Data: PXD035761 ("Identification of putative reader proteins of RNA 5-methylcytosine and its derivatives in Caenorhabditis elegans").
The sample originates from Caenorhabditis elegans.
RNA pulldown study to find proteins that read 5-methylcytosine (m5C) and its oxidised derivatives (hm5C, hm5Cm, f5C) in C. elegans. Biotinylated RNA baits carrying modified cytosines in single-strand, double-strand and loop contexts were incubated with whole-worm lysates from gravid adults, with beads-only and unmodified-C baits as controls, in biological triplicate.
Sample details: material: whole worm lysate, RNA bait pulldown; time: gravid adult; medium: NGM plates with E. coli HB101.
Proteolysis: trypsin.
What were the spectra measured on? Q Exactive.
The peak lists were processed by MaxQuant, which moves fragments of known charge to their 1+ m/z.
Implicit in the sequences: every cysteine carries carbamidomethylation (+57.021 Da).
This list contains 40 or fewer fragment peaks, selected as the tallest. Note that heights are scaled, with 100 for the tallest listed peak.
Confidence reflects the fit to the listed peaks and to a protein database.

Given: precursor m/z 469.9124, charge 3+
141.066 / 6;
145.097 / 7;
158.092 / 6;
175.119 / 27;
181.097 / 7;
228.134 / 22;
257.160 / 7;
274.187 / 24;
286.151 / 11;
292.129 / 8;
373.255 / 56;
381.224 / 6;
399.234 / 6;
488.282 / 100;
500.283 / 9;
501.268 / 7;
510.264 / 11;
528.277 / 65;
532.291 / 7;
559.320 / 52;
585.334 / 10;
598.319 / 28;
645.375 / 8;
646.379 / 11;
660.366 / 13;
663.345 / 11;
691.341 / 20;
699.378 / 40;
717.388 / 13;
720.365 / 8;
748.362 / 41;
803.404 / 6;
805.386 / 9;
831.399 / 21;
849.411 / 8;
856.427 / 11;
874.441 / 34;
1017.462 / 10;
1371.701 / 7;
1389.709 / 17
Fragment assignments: 158.092 = y1-NH3+, 175.119 = y1+, 257.160 = y2-NH3+, 274.187 = y2+, 286.151 = b2+, 373.255 = y3+, 381.224 = b3-H2O+, 399.234 = b3+, 488.282 = y4+, 500.283 = a4+, 510.264 = b4-H2O+, 528.277 = b4+, 559.320 = y5+, 660.366 = y6+, 663.345 = a5+, 691.341 = b5+, 699.378 = y7-H2O+, 717.388 = y7+, 720.365 = a6+, 748.362 = b6+, 831.399 = b7-H2O+, 849.411 = b7+, 1017.462 = b9-H2O+
Call: ERIEYGTADVVR
Estimated confidence: high
PTMs: none; Theoretical neutral mass: 1406.7154 Da; Precursor mass error: -0.0 ppm; Share of listed intensity explained: 73%